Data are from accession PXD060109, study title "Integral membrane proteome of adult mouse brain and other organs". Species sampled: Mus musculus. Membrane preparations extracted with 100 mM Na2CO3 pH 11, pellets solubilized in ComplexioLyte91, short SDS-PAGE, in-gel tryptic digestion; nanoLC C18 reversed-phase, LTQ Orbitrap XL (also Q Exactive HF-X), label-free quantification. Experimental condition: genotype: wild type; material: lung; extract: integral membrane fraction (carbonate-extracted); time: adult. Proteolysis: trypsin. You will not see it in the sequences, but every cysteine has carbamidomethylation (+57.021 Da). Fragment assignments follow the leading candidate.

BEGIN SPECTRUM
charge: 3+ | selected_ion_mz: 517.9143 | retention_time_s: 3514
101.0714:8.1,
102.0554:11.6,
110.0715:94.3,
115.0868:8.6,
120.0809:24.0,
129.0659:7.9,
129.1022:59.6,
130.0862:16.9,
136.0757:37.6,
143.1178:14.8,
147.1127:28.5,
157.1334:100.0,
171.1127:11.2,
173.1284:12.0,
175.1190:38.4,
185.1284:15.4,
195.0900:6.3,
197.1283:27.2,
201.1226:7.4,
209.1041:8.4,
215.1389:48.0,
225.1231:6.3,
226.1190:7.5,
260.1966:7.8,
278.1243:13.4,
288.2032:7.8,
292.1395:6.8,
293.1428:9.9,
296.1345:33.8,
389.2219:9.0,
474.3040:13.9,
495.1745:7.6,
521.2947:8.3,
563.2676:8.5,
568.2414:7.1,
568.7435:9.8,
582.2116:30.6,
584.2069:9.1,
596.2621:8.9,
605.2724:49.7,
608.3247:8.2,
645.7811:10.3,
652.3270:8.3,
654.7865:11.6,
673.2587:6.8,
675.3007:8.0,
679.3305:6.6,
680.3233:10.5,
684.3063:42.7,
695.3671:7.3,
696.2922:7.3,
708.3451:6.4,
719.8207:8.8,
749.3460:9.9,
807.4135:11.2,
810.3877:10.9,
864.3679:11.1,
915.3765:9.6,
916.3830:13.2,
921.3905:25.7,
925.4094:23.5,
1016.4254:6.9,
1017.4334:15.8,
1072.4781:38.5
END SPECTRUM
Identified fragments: y1 +K at 147.11, y2 +L at 260.20, y5 +SSS at 521.29, y6 +S at 608.32, y8 +DS at 810.39, y9 +D at 925.41, y10 +F at 1072.48, y11^2+ +H at 605.27, y13^2+ +SA at 684.31, b2 +AI at 185.13, y1-H2O at 129.10, y1-NH3 at 130.09, y11-H2O^2+ at 596.26, y13-H2O^2+ at 675.30, a2 at 157.13, internal-IS-CO at 173.13, internal-IS at 201.12, internal-AH at 209.10, internal-SAH-H2O at 278.12, internal-SAH at 296.13, imm H at 110.07, imm F at 120.08
Top candidate: AISAHFDDSSSSSLK
Assignment confidence: confident
Elemental formula: C65H102N18O26 | Calculated mass: 1550.7213 Da | Matched intensity: 53% | Bonds covered: 9 of 14 | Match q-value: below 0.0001 | Residues the ladder does not order: A1-I2, S3-A4, D8-S9